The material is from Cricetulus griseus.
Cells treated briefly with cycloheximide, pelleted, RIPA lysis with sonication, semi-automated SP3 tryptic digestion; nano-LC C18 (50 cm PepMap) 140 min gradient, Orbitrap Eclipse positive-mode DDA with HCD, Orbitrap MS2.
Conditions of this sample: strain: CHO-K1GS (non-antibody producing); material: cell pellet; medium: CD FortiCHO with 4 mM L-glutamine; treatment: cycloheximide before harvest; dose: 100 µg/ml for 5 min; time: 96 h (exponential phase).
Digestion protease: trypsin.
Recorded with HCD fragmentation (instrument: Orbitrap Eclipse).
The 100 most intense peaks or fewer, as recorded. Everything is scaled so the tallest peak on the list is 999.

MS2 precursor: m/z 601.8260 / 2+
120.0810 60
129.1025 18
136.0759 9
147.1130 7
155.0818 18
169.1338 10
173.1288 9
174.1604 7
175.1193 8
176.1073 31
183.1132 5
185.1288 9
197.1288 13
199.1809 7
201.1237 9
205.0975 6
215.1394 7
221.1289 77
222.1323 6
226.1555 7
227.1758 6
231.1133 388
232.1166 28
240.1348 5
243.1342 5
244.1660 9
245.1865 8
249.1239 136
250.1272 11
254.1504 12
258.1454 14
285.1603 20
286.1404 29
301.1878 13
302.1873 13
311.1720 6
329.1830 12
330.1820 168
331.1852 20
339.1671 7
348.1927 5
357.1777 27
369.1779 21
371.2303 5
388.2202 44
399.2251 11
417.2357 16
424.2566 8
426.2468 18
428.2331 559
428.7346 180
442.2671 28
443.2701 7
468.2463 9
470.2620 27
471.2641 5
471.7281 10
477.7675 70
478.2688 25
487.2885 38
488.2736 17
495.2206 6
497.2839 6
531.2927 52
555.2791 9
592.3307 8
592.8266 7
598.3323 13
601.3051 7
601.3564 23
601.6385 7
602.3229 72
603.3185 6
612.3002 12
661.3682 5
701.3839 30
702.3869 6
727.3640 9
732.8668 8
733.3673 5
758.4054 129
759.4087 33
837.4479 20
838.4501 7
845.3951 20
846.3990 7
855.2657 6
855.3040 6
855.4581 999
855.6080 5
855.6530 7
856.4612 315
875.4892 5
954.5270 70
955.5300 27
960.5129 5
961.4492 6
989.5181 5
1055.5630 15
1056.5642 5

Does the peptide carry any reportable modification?
Modifications to report: none.

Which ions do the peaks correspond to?
147.1130 (y1), 244.1660 (y2), 301.1878 (y3), 388.2202 (y4), 487.2885 (y5), 701.3839 (y7), 758.4054 (y8), 855.4581 (y9), 428.2331 (y9++), 954.5270 (y10), 477.7675 (y10++), 249.1239 (b2), 348.1927 (b3), 129.1025 (y1-H2O), 226.1555 (y2-H2O), 470.2620 (y5-NH3), 837.4479 (y9-H2O), 231.1133 (b2-H2O), 330.1820 (b3-H2O), 221.1289 (a2), 155.0818 (int. PG), 169.1338 (int. VP-CO), 173.1288 (int. TV-CO), 183.1132 (int. TV-H2O), 197.1288 (int. VP), 201.1237 (int. TV), 254.1504 (int. VPG), 369.1779 (int. PGVD), 468.2463 (int. PGVDV), 555.2791 (int. PGVDVS), 120.0810 (Imm-F), 222.1323 (a2 iso1), 232.1166 (b2-H2O iso1), 250.1272 (b2 iso1), 331.1852 (b3-H2O iso1), 428.7346 (y9++ iso1), 471.2641 (y5-NH3 iso1), 478.2688 (y10++ iso1), 702.3869 (y7 iso1), 759.4087 (y8 iso1), 838.4501 (y9-H2O iso1), 856.4612 (y9 iso1), 955.5300 (y10 iso1)

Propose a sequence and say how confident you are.
  FTVPGVDVSGPK: 99%